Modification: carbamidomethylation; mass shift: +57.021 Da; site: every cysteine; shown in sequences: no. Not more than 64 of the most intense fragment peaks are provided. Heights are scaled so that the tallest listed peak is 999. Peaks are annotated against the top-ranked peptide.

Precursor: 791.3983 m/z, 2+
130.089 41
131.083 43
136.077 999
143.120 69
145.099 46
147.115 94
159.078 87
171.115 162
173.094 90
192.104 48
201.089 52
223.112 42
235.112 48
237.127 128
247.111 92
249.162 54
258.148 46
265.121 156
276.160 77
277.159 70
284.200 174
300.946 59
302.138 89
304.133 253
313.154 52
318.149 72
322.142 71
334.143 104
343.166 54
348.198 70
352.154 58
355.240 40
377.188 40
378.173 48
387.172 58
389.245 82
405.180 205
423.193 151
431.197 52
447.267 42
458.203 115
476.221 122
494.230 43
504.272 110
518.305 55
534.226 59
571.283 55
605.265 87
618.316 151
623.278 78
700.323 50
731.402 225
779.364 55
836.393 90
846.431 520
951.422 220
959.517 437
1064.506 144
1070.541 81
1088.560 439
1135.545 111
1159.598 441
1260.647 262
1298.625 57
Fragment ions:
- 130.089: y_1-NH3
- 131.083: a_2
- 136.077: imm(Y)
- 145.099: int. TA-CO
- 147.115: y_1
- 159.078: b_2
- 173.094: int. TA
- 201.089: int. AE
- 237.127: int. YT-CO
- 247.111: int. YT-H2O
- 258.148: y_2-H2O
- 265.121: int. YT
- 276.160: y_2
- 302.138: int. TAE
- 304.133: b_3-H2O
- 322.142: b_3
- 334.143: int. SYT-H2O
- 343.166: int. DLN
- 352.154: int. SYT
- 389.245: y_3
- 405.180: b_4-H2O
- 423.193: b_4
- 476.221: b_5-H2O
- 494.230: b_5
- 504.272: y_4
- 605.265: b_6-H2O
- 618.316: y_5
- 623.278: b_6
- 731.402: y_6
- 846.431: y_7
- 959.517: y_8
- 1070.541: y_9-H2O
- 1088.560: y_9
- 1159.598: y_10
- 1260.647: y_11
Putative peptide: ASYTAEIDLNDLEK
Confidence: 99%
Modified residues: none
Calculated mass: 1580.7570 Da
Precursor mass error: +15.8 ppm
Share of listed intensity explained: 73%
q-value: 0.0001
Precursor neutral mass: 1580.782 Da
Stretches of unproven order: A1-S2
Likely interfering peptide: AVLYAINGGVDEMTK (2+), giving b_2 171.115, b_3 284.200, b_4 447.267, b_5 518.305, y_8 836.393

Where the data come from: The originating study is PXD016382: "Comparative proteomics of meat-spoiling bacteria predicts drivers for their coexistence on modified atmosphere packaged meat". Conditions of this sample: material: bacterial cells; medium: meat simulation medium; time: exponential growth phase. Peptides were produced with trypsin as the protease. How were the spectra acquired? On Q Exactive HF-X, using HCD.